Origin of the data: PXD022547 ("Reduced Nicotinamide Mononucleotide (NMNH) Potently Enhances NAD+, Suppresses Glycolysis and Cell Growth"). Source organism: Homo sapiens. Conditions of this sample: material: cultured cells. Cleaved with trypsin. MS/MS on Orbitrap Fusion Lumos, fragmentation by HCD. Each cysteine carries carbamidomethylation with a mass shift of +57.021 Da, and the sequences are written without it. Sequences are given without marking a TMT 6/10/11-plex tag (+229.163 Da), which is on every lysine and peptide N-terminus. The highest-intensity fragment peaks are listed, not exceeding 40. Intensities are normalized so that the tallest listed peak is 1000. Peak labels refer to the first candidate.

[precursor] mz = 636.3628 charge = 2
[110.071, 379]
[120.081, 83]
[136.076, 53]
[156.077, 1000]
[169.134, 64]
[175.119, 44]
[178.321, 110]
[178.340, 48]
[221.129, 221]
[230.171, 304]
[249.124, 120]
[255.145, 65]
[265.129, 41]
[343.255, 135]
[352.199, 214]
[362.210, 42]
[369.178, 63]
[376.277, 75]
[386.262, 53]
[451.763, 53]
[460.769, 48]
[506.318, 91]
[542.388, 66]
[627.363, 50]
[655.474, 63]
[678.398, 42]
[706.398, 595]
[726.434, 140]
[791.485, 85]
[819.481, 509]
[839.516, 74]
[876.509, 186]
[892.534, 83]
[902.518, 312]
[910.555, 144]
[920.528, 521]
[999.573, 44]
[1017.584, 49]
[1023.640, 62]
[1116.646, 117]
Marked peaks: y1 at 156.077 | y2 at 255.145 | y3 at 352.199 | b1 at 343.255 | b2 at 506.318 | b4 at 706.398 | b5 at 819.481 | b6 at 920.528 | b7 at 1017.584 | b8 at 1116.646 | b6-18 at 902.518 | b7-18 at 999.573 | a5 at 791.485 | a6 at 892.534 | prec-18^2+ at 627.363 | imm(H) at 110.071 | imm(Y) at 136.076 | tag ion at 230.171
Top candidate: LYEALTPVH
Match confidence: 99%
Formula: C57[13C]4H95N12[15N]O16
Precursor mass error: -1.1 ppm
Cleavages seen: 7 of 8
Source protein: Cleavage and polyadenylation specificity factor subunit 3 (CPSF3, Q9UKF6)
Residues: 676-684
Observed mass: 1270.711 Da
Order not shown by the fragments: E3-A4